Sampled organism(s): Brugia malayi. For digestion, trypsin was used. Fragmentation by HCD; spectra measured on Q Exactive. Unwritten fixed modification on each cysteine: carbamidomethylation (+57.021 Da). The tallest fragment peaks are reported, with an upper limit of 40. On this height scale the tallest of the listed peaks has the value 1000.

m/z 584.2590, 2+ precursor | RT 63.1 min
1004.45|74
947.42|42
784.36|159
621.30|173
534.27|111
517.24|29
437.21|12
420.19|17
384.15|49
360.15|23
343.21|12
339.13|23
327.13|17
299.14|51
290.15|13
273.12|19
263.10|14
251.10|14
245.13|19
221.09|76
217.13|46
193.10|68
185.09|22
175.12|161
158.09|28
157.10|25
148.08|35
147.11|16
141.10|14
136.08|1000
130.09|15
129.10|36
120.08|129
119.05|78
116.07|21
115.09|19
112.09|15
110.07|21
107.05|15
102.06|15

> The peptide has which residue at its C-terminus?
Arginine, R.

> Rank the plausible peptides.
YGYYSPFDR, 0.99

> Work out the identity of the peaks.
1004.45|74 [y(8)]
947.42|42 [y(7)]
784.36|159 [y(6)]
621.30|173 [y(5)]
534.27|111 [y(4)]
517.24|29 [y(4)-NH3]
437.21|12 [y(3)]
420.19|17 [y(3)-NH3]
384.15|49 [b(3)]
360.15|23 [internal PFD]
343.21|12 [unassigned]
339.13|23 [unassigned]
327.13|17 [internal YY]
299.14|51 [internal YY-CO]
290.15|13 [y(2)]
273.12|19 [y(2)-NH3]
263.10|14 [internal FD]
251.10|14 [internal YS]
245.13|19 [internal PF]
221.09|76 [b(2)]
217.13|46 [internal PF-CO]
193.10|68 [a(2)]
185.09|22 [internal SP]
175.12|161 [y(1)]
158.09|28 [y(1)-NH3]
157.10|25 [internal SP-CO]
148.08|35 [unassigned]
147.11|16 [unassigned]
141.10|14 [unassigned]
136.08|1000 [immonium Y]
130.09|15 [unassigned]
129.10|36 [unassigned]
120.08|129 [immonium F]
119.05|78 [unassigned]
116.07|21 [unassigned]
115.09|19 [unassigned]
112.09|15 [immonium R-NH3]
110.07|21 [unassigned]
107.05|15 [unassigned]
102.06|15 [unassigned]

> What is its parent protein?
Bm9618 (Bm9618, A0A0H5S5G3), residues 142 to 150.

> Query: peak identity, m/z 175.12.
m/z 175.12, ion y(1), the last residue (R), charge 1+.

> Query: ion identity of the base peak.
The peak at m/z 136.08 is assigned to immonium Y, which represents the immonium ion of tyrosine.